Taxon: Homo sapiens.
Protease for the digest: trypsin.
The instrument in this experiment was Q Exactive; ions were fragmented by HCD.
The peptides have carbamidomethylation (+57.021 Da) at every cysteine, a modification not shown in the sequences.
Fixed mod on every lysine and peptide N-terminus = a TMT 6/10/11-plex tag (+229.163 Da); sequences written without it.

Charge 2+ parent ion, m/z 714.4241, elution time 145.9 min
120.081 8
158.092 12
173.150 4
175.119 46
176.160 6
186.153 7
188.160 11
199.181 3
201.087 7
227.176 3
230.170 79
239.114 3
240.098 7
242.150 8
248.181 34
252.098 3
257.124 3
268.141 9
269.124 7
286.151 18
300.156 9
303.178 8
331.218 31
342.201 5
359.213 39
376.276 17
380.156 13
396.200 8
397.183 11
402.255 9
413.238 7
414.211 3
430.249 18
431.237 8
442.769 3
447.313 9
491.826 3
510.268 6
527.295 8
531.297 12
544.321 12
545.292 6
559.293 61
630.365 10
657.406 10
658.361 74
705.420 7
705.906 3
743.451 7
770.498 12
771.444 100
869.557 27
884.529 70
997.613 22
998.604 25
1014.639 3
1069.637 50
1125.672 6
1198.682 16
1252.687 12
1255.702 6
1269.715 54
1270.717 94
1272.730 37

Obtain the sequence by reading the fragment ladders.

At charge 2+, a precursor m/z of 714.4241 gives a neutral mass of 1426.834 Da.

In the y series, reading runs from the C-terminus and begins at water plus a proton (19.018):
y1 175.119: +156.101 = R
y2 303.178: +128.059 = Q
y3 431.237: +128.059 = Q
y4 544.321: +113.084 = L/I
y5 657.406: +113.085 = L/I
y7 869.557: +212.151 = a gap, perhaps L/I + V
y8 998.604: +129.047 = E
y9 1069.637: +71.033 = A
MH+ - last y ion: 358.20 = E with the terminal +229.16

With a proton (1.007) as the starting point, the b ladder from the N-terminus reads:
b1 359.213: +358.206 = E with the terminal +229.16
b2 430.249: +71.036 = A
b3 559.293: +129.044 = E
b4 658.361: +99.068 = V
b5 771.444: +113.083 = L/I
b6 884.529: +113.085 = L/I
b7 997.613: +113.084 = L/I
b8 1125.672: +128.059 = Q
Spacing between the final b ion and MH+ minus water: 284.16 = a gap, perhaps Q + R

We match the spectrum to EAEVLLLQQR, calculated mass 1426.835 Da. These steps cannot tell L from I.

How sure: secure
Labelled peaks:
158.092 y1-NH3
175.119 y1
199.181 int. LL-CO
201.087 int. AE
227.176 int. LL
230.170 cleaved tag
242.150 int. LQ
257.124 int. QQ
286.151 y2-NH3
300.156 int. AEV
303.178 y2
331.218 a1
342.201 int. EVL
359.213 b1
402.255 a2
413.238 int. AEVL
414.211 y3-NH3
430.249 b2
431.237 y3
527.295 y4-NH3
531.297 a3
544.321 y4
559.293 b3
630.365 a4
657.406 y5
658.361 b4
705.420 precursor-H2O++
705.906 precursor-NH3++
743.451 a5
771.444 b5
869.557 y7
884.529 b6
997.613 b7
998.604 y8
1069.637 y9
1125.672 b8